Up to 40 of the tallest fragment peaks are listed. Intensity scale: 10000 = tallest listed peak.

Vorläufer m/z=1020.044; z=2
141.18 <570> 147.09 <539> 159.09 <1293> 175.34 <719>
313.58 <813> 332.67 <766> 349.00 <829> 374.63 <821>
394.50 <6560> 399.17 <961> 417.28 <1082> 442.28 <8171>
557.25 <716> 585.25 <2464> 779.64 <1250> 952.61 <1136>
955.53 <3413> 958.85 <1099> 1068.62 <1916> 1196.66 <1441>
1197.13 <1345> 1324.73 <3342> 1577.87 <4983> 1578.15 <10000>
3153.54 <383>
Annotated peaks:
442.28	y4
955.53	y9
1068.62	y10
1196.66	y11
1324.73	y12
399.17	b4-NH3
585.25	b5-NH3
159.09	immonium W
Matches:
1) QVMGWIQQLTGQNIPLGR | fairly confident, 90%
Modifications: none | Theoretical neutral mass: 2038.0782 Da | Matched intensity: 41% | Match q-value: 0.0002 | Order not fixed by the main ion series: Q1-I6, T10-I14, P15-R18

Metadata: The material is from Schistosoma mansoni. Sample details: material: esophageal fragment of adult worm; time: adult, 45 days after mouse infection. The enzyme used for digestion was trypsin. Data acquired on Q Exactive HF.